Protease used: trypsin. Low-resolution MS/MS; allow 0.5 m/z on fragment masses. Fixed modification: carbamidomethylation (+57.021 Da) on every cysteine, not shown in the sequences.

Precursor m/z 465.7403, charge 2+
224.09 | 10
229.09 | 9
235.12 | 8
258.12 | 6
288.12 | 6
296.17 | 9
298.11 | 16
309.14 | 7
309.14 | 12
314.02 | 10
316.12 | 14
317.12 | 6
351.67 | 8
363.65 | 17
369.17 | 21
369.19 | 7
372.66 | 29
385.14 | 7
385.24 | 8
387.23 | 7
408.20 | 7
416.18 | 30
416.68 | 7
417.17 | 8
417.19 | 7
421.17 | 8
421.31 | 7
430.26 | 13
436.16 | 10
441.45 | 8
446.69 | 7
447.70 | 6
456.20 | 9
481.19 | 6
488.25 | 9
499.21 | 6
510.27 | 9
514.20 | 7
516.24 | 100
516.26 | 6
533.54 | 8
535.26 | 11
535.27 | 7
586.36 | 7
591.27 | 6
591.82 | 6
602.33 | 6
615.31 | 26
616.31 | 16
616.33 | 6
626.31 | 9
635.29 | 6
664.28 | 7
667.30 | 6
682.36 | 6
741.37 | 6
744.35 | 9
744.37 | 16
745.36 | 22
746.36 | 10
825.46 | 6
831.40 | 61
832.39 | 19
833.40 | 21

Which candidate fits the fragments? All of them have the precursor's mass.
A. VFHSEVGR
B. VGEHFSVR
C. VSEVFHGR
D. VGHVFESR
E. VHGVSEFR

The answer is C.

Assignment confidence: 98%
Matched peaks: [(288.12, "a3"), (298.11, "b3-H2O"), (316.12, "b3"), (369.17, "y3"), (372.66, "y6^2+"), (387.23, "a4"), (416.18, "y7^2+"), (499.21, "y4-NH3"), (516.24, "y4"), (615.31, "y5"), (744.37, "y6"), (831.40, "y7"), (832.39, "y7 isotope")]